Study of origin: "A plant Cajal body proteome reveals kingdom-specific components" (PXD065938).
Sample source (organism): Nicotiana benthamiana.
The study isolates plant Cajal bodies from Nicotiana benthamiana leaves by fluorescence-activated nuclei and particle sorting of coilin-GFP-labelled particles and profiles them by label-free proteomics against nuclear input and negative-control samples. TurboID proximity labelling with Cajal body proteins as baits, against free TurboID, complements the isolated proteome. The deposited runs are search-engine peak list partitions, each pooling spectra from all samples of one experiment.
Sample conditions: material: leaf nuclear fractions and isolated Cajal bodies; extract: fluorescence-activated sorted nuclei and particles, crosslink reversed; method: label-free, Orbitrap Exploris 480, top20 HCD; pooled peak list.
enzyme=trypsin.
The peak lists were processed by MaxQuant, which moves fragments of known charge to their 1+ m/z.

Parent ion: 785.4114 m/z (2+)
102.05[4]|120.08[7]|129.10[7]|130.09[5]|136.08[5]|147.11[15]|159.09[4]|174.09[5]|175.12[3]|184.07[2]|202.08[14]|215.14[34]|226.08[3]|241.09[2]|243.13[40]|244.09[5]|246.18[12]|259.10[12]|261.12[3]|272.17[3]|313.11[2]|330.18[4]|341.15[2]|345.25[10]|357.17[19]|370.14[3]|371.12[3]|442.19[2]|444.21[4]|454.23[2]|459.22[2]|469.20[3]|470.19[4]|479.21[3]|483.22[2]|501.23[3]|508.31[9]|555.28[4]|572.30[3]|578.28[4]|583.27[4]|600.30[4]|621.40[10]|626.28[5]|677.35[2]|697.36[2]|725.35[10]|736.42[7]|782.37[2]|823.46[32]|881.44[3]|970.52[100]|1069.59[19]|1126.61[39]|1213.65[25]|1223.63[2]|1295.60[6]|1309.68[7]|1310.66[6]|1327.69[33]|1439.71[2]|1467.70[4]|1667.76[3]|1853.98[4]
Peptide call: LENSGVFSDLYVVK (99%)
Mods: none | Chemical formula: C72H112N16O23 | Theoretical neutral mass: 1568.8086 Da | Precursor error: -0.2 ppm | Matched intensity: 85% | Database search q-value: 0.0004
Peak labels:
147.11 y1+
246.18 y2+
345.25 y3+
508.31 y4+
621.40 y5+
736.42 y6+
823.46 y7+
970.52 y8+
1069.59 y9+
1126.61 y10+
1213.65 y11+
1327.69 y12+
243.13 b2+
357.17 b3+
444.21 b4+
501.23 b5+
600.30 b6+
129.10 y1-H2O+
130.09 y1-NH3+
1309.68 y12-H2O+
1310.66 y12-NH3+
1439.71 y13-NH3+
483.22 b5-H2O+
583.27 b6-NH3+
215.14 a2+
572.30 a6+
174.09 int(NS-CO)
184.07 int(NS-H2O)
202.08 int(NS)
226.08 int(EN-H2O)
241.09 int(NSG-H2O)
244.09 int(EN)
259.10 int(NSG)
479.21 int(SDLY)
102.05 Imm-E
120.08 Imm-F
136.08 Imm-Y